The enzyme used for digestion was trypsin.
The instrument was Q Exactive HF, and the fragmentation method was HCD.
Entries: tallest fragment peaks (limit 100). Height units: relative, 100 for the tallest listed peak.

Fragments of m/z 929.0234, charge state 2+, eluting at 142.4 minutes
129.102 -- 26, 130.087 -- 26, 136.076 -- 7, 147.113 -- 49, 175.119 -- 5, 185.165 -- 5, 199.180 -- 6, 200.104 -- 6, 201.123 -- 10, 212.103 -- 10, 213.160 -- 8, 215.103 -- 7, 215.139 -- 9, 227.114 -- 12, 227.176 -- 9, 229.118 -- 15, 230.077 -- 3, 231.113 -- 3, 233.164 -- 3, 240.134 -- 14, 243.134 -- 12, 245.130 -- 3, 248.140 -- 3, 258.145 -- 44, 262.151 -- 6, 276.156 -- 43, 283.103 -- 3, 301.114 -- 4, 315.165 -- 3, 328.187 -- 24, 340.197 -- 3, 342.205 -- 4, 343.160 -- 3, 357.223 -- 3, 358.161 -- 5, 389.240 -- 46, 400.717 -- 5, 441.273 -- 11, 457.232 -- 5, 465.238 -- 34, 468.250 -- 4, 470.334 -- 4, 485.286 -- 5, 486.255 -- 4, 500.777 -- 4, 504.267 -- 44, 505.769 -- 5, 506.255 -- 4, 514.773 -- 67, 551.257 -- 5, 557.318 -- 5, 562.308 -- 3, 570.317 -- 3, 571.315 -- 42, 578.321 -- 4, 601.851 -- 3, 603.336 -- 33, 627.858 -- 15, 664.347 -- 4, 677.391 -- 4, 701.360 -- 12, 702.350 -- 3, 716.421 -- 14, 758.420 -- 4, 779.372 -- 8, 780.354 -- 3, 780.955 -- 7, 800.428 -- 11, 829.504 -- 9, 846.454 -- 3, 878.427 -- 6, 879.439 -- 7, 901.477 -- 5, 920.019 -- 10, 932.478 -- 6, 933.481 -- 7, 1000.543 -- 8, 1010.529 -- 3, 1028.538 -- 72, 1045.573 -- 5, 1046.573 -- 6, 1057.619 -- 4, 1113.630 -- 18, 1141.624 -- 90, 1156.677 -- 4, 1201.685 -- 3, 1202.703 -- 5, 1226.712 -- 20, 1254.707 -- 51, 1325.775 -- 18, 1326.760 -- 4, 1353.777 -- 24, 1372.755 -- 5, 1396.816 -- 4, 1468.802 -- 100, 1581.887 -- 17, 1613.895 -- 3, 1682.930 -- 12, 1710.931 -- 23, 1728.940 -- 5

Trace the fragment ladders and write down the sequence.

The precursor, m/z 929.0234 with charge state 2+, has neutral mass 1856.032 Da.

Reading the y ions from the C-terminus, with water plus a proton (19.018) as the start:
y1 147.113: +128.095 = K
y2 276.156: +129.043 = E
y3 389.240: +113.084 = L/I
y4 504.267: +115.027 = D
y5 603.336: +99.069 = V
y6 716.421: +113.085 = L/I
y7 829.504: +113.083 = L/I
y9 1057.619: +228.115 = a gap that may be D + L/I, or E + V (this step gives no order)
y10 1156.677: +99.058 = V
y12 1372.755: +216.078 = a gap that may be D + T, or E + S (this step gives no order)
y14 1613.895: +241.140 = a gap that may be L/I + Q (this step gives no order)
MH+ exceeds the last y ion by 243.14, corresponding to a gap that may be R + S (this step gives no order)

b ions in order from the N-terminus, measured from a proton (1.007):
b? 357.223: +356.216 = an open gap
b? 485.286: +128.063 = Q
b? 701.360: +216.074 = a gap that may be D + T, or E + S (this step gives no order)
b? 800.428: +99.068 = V
b? 1028.538: +228.110 = a gap that may be D + L/I, or E + V, or M + P (this step gives no order)
b? 1141.624: +113.086 = L/I
b? 1254.707: +113.083 = L/I
b? 1353.777: +99.070 = V
b? 1468.802: +115.025 = D
b? 1581.887: +113.085 = L/I
b? 1710.931: +129.044 = E
Gap between the last b ion and the whole peptide (MH+, less water): 128.10 = K

From b 357.223, y 1613.895 and the neutral mass: 113.07 = L/I

Result: [gap 243.14]LQ[gap 216.074]V[gap 228.110]LLVDLEK, incomplete where a mass is shown. Read L as L or I.

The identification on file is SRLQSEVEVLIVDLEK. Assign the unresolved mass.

243.14 = SR (calculated 243.133)
216.074 = SE (calculated 216.075)
228.110 = EV (calculated 228.111)
Peptide mass: 1856.025 Da (calculated).

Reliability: 99%
Fragment matches: 1468.802 b13; 1141.624 b10; 1028.538 b9; 514.773 b9^2; 1254.707 b11; 147.113 y1; 389.240 y3; 504.267 y4; 258.145 y2-H2O; 276.156 y2; 571.315 b10^2; 465.238 b8^2; 603.336 y5; 129.102 y1-H2O; 130.087 y1-NH3; 1353.777 b12; 328.187 int(VEV); 1710.931 b15; 1226.712 a11; 1113.630 a10; 1325.775 a12; 1581.887 b14; 627.858 b11^2; 229.118 int(EV); 716.421 y6; 243.134 int(LE); 1682.930 a15; 227.114 b2-NH3; 701.360 b6; 800.428 b7; 441.273 int(VEVL); 201.123 int(EV-CO); 920.019 precursor-H2O^2; 215.139 int(LE-CO); 829.504 y7; 227.176 int(LI); 1000.543 a9; 213.160 int(VL); 215.103 int(VD); 199.180 int(LI-CO); 185.165 int(VL-CO); 505.769 b9-H2O^2; 485.286 b4; 457.232 int(EVEV); 358.161 int(EVE); 1372.755 y12; 1057.619 y9; 677.391 b12^2; 506.255 b9-NH3^2; 342.205 int(EVL); 486.255 y4-H2O; 1156.677 y10; 340.197 b3-NH3; 357.223 b3; 562.308 b10-H2O^2; 1010.529 b9-H2O; 1613.895 y14